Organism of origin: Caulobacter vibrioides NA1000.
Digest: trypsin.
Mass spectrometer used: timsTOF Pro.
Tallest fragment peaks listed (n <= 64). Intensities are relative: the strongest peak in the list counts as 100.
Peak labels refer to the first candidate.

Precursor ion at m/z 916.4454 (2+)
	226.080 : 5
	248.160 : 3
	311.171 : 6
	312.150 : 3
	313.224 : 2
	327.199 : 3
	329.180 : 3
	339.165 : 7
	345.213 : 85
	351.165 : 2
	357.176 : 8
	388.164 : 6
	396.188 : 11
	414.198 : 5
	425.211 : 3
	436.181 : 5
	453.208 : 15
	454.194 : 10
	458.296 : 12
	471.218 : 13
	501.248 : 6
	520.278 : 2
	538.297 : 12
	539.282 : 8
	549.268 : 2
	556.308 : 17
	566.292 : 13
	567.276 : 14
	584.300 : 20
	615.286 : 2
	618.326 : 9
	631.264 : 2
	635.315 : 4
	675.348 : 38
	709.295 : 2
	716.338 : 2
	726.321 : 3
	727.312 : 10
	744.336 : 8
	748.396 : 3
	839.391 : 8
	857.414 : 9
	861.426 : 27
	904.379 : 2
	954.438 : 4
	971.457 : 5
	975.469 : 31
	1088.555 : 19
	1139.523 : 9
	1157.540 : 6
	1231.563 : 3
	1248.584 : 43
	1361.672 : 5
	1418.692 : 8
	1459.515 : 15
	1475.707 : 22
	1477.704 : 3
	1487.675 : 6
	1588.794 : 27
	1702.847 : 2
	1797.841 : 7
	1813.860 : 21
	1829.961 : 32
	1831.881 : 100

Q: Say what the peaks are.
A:
248.16  y2
345.21  y3
458.30  y4
618.33  y5
675.35  y6
861.43  y7
975.47  y8
1088.56  y9
1248.58  y10
1361.67  y11
1418.69  y12
1475.71  y13
1588.79  y14
1702.85  y15
357.18  b3
414.20  b4
471.22  b5
584.30  b6
744.34  b7
857.41  b8
971.46  b9
1157.54  b10
1487.68  b13
327.20  y3-H2O
1231.56  y10-NH3
226.08  b2-H2O
339.17  b3-H2O
396.19  b4-H2O
453.21  b5-H2O
454.19  b5-NH3
566.29  b6-H2O
567.28  b6-NH3
726.32  b7-H2O
727.31  b7-NH3
954.44  b9-NH3
1139.52  b10-H2O
329.18  a3
556.31  a6
716.34  a7
1831.88  prec
388.16  int C(+57.02)LN
501.25  int IC(+57.02)LN

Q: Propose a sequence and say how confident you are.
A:
  ENLGGIC(+57.02)LNWGC(+57.02)IPTK: 99%